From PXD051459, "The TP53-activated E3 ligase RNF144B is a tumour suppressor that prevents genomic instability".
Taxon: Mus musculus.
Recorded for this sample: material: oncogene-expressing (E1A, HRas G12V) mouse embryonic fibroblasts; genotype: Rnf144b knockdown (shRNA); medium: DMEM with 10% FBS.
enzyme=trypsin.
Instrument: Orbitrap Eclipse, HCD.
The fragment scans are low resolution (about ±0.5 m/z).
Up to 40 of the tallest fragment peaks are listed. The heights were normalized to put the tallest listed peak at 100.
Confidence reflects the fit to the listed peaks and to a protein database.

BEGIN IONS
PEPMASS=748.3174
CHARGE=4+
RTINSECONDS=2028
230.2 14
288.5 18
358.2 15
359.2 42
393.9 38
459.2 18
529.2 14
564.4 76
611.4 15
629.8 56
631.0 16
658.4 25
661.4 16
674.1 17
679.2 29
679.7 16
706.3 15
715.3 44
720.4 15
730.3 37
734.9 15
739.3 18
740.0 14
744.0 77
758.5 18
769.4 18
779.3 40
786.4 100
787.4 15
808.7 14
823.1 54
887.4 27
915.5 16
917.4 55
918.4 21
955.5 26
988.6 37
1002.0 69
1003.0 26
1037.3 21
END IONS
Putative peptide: RTSPSEGAMANDESAEVMGDGESAHDSPR
Conf.: confident, 99%
Mods: none
Molecular formula: C116H184N38O51S2
Precursor error: -0.3 ppm
Protein: GTPase-activating protein and VPS9 domain-containing protein 1 (Gapvd1, Q6PAR5)
Location: 1040-1068
Organism: Mus musculus
Measured neutral mass: 2989.240 Da
Annotation: a(2) 230.2, b(7)^2+ 358.2, y(3) 359.2, b(8)^2+ 393.9, b(9)^2+ 459.2, b(5) 529.2, y(11)^2+ 564.4, y(5) 611.4, y(12)^2+ 629.8, b(6) 658.4, b(13)^2+ 674.1, b(7) 715.3, y(14)-18^2+ 734.9, y(7) 769.4, y(15)^2+ 779.3, b(8) 786.4, b(8) M+1 787.4, y(16)^2+ 823.1, y(17)^2+ 887.4, b(9) 917.4, b(9) M+1 918.4, y(9) 955.5, b(10) 988.6, y(19)^2+ 1002.0, y(20)^2+ 1037.3